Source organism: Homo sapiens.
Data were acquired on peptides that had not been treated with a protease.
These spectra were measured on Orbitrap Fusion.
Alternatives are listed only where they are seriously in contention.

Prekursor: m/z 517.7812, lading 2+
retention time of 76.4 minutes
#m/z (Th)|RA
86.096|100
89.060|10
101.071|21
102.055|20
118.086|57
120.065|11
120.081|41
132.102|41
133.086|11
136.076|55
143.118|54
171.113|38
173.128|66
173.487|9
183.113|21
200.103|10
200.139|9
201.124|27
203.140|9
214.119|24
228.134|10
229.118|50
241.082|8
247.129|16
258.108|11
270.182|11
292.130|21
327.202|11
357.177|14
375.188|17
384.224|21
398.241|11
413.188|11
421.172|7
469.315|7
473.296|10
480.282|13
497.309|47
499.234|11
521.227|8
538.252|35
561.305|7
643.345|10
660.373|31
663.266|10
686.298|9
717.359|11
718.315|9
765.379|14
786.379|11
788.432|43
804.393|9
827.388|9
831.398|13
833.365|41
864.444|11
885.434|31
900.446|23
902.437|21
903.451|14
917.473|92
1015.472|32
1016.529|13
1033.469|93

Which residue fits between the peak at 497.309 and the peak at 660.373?
That is a gap of 163.064, so it matches tyrosine (Y) (residue mass 163.063).

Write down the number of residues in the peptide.
Residue count: 9.

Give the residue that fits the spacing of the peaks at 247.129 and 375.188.
The separation is 128.059, consistent with glutamine (Q) at residue mass 128.059.

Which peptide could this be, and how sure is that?
AVVNLYQEV [confident]

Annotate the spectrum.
[(86.096, "imm(L/I)"), (917.473, "b8"), (118.086, "y1"), (136.076, "imm(Y)"), (143.118, "a2"), (229.118, "y2-H2O"), (497.309, "b5"), (788.432, "b7"), (171.113, "b2"), (538.252, "y4"), (660.373, "b6"), (214.119, "int. VN"), (900.446, "b8-NH3"), (292.130, "int. YQ"), (101.071, "imm(Q)"), (384.224, "b4"), (102.055, "imm(E)"), (375.188, "y3"), (247.129, "y2"), (357.177, "y3-H2O"), (765.379, "y6"), (480.282, "b5-NH3"), (270.182, "b3"), (864.444, "y7"), (327.202, "int. VNL"), (258.108, "int. QE"), (643.345, "b6-NH3"), (228.134, "int. NL"), (200.139, "int. NL-CO"), (521.227, "y4-NH3"), (421.172, "int. YQE"), (469.315, "a5")]

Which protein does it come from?
Very long chain fatty acid elongase 1 (ELOVL1, Q9BW60), residues 3 to 11.

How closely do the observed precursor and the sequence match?
Against the calculated m/z of 517.7795, the error is +3.3 ppm.

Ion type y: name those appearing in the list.
y1, y2, y3, y4, y6 and y7.